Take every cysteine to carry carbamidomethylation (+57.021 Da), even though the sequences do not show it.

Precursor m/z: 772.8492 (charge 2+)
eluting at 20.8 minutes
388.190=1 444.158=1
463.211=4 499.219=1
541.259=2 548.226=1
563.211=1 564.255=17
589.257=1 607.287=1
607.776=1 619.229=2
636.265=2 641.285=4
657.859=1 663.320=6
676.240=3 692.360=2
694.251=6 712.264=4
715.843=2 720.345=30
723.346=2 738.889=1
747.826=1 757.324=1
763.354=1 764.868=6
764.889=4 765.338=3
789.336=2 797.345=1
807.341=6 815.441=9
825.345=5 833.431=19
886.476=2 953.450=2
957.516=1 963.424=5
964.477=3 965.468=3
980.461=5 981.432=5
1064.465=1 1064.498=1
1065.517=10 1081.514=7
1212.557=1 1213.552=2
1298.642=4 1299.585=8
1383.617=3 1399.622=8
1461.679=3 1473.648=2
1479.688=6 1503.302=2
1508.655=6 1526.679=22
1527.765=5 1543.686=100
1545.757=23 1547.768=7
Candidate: GSTSMTM(ox)LGVTCQR (moderate); or GSTSM(ox)TMLGVTCQR (very weak)
Peak identities under the best match:
m/z 463.211: y3
m/z 541.259: y9 2+
m/z 564.255: y4
m/z 641.285: y11-H2O 2+
m/z 663.320: y5
m/z 694.251: b7-H2O
m/z 712.264: b7
m/z 720.345: y6
m/z 807.341: b8-H2O
m/z 825.345: b8
m/z 833.431: y7
m/z 963.424: b10-H2O
m/z 980.461: y8
m/z 981.432: b10
m/z 1064.465: b11-H2O
m/z 1064.498: y9-NH3
m/z 1081.514: y9
m/z 1212.557: y10
m/z 1299.585: y11
m/z 1383.617: y12-NH3

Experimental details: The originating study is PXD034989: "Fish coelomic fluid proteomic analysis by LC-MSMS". Sample details: organism: Oncorhynchus mykiss. Proteolysis: trypsin. What were the spectra measured on? timsTOF Pro.